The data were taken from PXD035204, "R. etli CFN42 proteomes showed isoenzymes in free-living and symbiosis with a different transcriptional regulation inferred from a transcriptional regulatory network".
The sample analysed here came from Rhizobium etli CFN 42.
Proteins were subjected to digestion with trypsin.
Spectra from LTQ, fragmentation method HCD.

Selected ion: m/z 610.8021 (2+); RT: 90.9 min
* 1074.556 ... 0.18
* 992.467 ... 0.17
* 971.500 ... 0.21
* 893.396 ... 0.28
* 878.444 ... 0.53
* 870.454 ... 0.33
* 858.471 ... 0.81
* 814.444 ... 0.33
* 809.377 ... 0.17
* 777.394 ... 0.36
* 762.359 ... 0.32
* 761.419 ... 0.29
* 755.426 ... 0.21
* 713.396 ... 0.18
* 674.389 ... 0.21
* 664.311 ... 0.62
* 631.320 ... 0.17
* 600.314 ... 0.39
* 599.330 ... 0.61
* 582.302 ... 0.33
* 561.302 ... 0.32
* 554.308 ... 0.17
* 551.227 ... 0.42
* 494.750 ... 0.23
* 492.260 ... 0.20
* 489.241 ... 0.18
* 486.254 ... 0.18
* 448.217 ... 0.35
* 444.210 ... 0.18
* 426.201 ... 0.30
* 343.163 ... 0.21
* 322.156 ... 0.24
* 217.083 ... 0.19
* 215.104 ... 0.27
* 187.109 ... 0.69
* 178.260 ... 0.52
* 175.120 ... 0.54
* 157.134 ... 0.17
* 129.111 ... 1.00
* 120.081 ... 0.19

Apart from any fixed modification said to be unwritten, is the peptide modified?
Yes, specifically oxidation on M9.

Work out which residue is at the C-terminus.
Arginine (R).

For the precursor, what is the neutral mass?
It comes to 1219.590 Da, via (m/z − 1.00728) × 2.

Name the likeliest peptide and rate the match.
DVQTLINDM[Oxidation]R
Est. probability: 99%
Next best: none in contention

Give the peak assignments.
y1+ 175.120, a2+ 187.109, b2+ 215.104, y2+ 322.156, b3+ 343.163, b4-H2O+ 426.201, b4+ 444.210, y8-H2O++ 494.750, y4+ 551.227, y5-CH4SO+ 600.314, y5+ 664.311, y6-CH4SO+ 713.396, y6+ 777.394, y7-CH4SO+ 814.444, y7+ 878.444

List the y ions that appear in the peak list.
y1, y2, y4, y5, y6 and y7.

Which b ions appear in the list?
b2, b3 and b4.

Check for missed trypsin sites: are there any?
None.

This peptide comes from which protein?
ABC transporter protein (RHE_CH02347, Q2K7Q9), residues 411 to 420.